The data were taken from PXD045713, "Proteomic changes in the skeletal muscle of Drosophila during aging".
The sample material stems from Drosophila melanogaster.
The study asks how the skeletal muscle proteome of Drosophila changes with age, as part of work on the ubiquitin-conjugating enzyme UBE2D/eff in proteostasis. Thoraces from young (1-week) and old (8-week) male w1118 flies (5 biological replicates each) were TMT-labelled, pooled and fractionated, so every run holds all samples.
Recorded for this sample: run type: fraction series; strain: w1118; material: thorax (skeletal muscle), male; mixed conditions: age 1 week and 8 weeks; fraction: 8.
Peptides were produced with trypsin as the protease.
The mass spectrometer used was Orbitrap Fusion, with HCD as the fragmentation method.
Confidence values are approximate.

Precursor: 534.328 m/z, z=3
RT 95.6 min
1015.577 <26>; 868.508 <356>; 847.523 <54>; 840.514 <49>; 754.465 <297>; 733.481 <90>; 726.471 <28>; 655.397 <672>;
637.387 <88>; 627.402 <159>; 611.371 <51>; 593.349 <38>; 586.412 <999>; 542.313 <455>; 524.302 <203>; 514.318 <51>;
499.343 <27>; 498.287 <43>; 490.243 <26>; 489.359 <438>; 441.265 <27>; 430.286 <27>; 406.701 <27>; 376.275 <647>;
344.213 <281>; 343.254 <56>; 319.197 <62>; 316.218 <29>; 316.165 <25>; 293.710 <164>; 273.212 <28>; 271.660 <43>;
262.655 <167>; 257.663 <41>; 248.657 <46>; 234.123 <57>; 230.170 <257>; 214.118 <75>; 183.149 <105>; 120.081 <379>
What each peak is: y1 +K[+229.1629] 376.275; y2 +I 489.359; y3 +P 586.412; y3++ 293.710; y4 +F 733.481; y5 +N 847.523; b1 +[+229.1629]-N 344.213; b2 +P 441.265; b3 +T 542.313; b4 +I 655.397; b5 +V 754.465; b6 +N 868.508; b7 +F 1015.577; b3-H2O 524.302; b4-H2O 637.387; a1 316.218; a3 514.318; a4 627.402; a5 726.471; a6 840.514; int(VN) 214.118; F immonium 120.081; cleaved tag 230.170
Putative peptide: [+229.1629]-NPTIVNFPIK[+229.1629] (0.90)
Calculated monoisotopic mass: 1599.9754 Da | Bonds covered: 9 of 9 | Taxon: Drosophila melanogaster | Order not shown by the fragments: none